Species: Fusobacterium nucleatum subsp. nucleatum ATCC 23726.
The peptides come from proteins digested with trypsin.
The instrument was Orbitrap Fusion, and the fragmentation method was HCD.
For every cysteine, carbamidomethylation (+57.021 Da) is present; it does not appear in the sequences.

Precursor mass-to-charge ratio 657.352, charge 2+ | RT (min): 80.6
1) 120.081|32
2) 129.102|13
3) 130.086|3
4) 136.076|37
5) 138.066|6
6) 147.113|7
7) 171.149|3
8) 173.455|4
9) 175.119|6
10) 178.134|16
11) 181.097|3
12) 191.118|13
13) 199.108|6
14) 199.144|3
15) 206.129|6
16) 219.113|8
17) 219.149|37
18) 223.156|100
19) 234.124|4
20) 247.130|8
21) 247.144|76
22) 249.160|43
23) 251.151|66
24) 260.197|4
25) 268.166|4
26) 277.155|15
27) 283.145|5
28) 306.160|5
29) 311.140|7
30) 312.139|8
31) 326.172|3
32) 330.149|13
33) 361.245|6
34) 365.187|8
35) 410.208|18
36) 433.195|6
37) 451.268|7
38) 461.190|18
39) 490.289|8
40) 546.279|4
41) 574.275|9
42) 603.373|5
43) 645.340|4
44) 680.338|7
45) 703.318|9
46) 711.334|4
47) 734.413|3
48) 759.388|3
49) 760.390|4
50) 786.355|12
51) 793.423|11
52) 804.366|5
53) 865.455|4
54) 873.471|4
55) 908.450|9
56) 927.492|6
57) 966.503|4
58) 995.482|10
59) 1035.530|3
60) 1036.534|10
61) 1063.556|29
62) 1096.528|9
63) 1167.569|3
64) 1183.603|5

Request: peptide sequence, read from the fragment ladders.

Charge 2+ and m/z 657.352 put the neutral mass of the precursor at 1312.689 Da.

Here is the y series, read from the C-terminus and starting from water plus a proton (19.018):
y1 147.113: +128.095 = K
y2 260.197: +113.084 = L/I
y3 361.245: +101.048 = T
y4 490.289: +129.044 = E
y5 603.373: +113.084 = L/I
y6 734.413: +131.040 = M
y7 865.455: +131.042 = M
y8 966.503: +101.048 = T
y9 1063.556: +97.053 = P
Step from the last y ion to MH+: 250.14 = a gap consistent with H + L/I

b series, N-terminal end first, starting from the mass of a proton (1.007):
b2 251.151: +250.144 = a gap consistent with H + L/I
b 711.334: +460.183 = a gap (residues unknown)

Result: <gap 250.144>PTMMLETLK, incomplete where a mass is shown. I and L are not distinguished.

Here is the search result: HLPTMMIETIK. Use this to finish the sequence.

HL weighs 250.143, for the gap of 250.144.
The peptide's calculated mass is 1312.688 Da.

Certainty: 0.99
Marked peaks: [(147.113, "y1 +K"), (260.197, "y2 +I"), (361.245, "y3 +T"), (490.289, "y4 +E"), (603.373, "y5 +I"), (734.413, "y6 +M"), (865.455, "y7 +M"), (966.503, "y8 +T"), (1063.556, "y9 +P"), (251.151, "b2 +HL"), (711.334, "b6"), (129.102, "y1-H2O"), (130.086, "y1-NH3"), (223.156, "a2"), (312.139, "int PTM-H2O"), (330.149, "int PTM"), (461.190, "int PTMM"), (574.275, "int PTMMI"), (703.318, "int PTMMIE")]
Apparently also in the isolation window: FATSDLNDLYR, 2+, precursor 657.82. Ions: y1 175.119, b2 219.113, y3 451.268, y5 680.338, y6 793.423, y7 908.450, y8 995.482, y9 1096.528, y10 1167.569